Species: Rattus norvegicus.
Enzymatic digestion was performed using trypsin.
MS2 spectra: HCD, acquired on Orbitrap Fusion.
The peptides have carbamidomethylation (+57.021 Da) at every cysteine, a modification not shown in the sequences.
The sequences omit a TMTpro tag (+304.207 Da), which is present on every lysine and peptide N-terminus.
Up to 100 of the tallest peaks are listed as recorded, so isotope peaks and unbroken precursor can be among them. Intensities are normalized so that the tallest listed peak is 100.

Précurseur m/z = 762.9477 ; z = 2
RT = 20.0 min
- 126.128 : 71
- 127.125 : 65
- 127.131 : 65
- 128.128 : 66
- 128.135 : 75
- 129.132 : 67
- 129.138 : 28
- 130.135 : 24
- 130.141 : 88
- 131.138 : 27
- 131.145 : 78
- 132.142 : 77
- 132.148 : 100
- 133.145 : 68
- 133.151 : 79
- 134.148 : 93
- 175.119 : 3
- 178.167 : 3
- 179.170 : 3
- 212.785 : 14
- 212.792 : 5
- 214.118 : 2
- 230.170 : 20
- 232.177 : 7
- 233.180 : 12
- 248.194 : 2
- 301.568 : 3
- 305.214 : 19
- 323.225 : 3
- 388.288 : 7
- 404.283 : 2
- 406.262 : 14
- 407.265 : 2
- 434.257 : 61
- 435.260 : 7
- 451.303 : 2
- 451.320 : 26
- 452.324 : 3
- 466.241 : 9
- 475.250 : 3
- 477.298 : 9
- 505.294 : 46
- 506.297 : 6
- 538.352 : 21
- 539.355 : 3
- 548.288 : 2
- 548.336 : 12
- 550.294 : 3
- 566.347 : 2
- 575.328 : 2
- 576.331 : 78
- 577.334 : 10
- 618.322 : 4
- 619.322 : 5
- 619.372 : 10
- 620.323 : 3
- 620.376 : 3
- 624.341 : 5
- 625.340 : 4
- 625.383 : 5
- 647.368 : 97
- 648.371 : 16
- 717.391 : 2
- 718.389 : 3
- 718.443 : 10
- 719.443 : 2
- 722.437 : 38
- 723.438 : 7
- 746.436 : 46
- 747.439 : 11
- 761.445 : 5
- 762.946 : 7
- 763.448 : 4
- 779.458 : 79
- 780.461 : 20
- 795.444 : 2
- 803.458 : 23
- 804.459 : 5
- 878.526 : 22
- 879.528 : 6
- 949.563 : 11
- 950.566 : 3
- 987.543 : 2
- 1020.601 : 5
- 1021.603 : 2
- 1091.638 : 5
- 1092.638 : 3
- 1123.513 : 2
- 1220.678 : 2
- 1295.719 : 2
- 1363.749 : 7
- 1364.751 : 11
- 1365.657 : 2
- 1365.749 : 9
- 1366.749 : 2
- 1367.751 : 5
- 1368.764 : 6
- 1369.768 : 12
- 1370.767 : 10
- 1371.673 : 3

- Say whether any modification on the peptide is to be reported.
  None.

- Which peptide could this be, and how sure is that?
  EAAAVGPSSK [99%]

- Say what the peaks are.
  126.128: reporter ion, 127.125: reporter ion, 127.131: reporter ion, 128.128: reporter ion, 128.135: reporter ion, 129.132: reporter ion, 129.138: reporter ion, 130.135: reporter ion, 130.141: reporter ion, 131.138: reporter ion, 131.145: reporter ion, 132.142: reporter ion, 132.148: reporter ion, 133.145: reporter ion, 133.151: reporter ion, 134.148: reporter ion, 214.118: internal AAA, 305.214: whole tag, 406.262: a1, 407.265: a1 M+1, 434.257: b1, 435.260: b1 M+1, 451.320: y1, 452.324: y1 M+1, 477.298: a2, 505.294: b2, 506.297: b2 M+1, 538.352: y2, 539.355: y2 M+1, 548.336: a3, 576.331: b3, 577.334: b3 M+1, 619.372: a4, 620.376: a4 M+1, 625.383: y3, 647.368: b4, 648.371: b4 M+1, 718.443: a5, 719.443: a5 M+1, 722.437: y4, 723.438: y4 M+1, 746.436: b5, 747.439: b5 M+1, 762.946: parent²⁺, 763.448: parent²⁺ M+1, 779.458: y5, 780.461: y5 M+1, 803.458: b6, 804.459: b6 M+1, 878.526: y6, 879.528: y6 M+1, 949.563: y7, 950.566: y7 M+1, 987.543: b8, 1020.601: y8, 1021.603: y8 M+1, 1091.638: y9, 1092.638: y9 M+1

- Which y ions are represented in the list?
  y1, y2, y3, y4, y5, y6, y7, y8 and y9.